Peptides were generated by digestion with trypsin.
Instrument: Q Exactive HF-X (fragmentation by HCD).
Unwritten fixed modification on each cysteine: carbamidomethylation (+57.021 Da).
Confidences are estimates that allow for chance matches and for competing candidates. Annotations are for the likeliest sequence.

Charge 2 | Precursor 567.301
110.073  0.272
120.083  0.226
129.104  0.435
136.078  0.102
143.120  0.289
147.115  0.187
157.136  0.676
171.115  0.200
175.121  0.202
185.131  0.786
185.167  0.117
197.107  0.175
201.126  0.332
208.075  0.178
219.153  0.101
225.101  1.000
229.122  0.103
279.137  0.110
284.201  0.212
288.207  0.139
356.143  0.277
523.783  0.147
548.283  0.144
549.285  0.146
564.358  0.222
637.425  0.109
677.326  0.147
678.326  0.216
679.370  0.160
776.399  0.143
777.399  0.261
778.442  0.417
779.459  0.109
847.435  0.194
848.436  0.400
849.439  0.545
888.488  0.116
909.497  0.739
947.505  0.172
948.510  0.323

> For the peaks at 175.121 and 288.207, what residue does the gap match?
The observed gap, 113.086, agrees with the residue mass of leucine or isoleucine (L/I), 113.084.

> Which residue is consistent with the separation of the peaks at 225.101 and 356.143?
The peaks are 131.042 apart, matching methionine (M) with residue mass 131.040.

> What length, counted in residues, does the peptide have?
Length: 9 residues.

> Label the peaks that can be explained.
175.121 [y1] | 288.207 [y2] | 564.358 [y4] | 909.497 [y7] | 523.783 [y8 2+] | 225.101 [b2] | 356.143 [b3] | 197.107 [a2] | 110.073 [immonium H] | 136.078 [immonium Y]

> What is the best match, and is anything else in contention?
SHMVDIYLR, 99%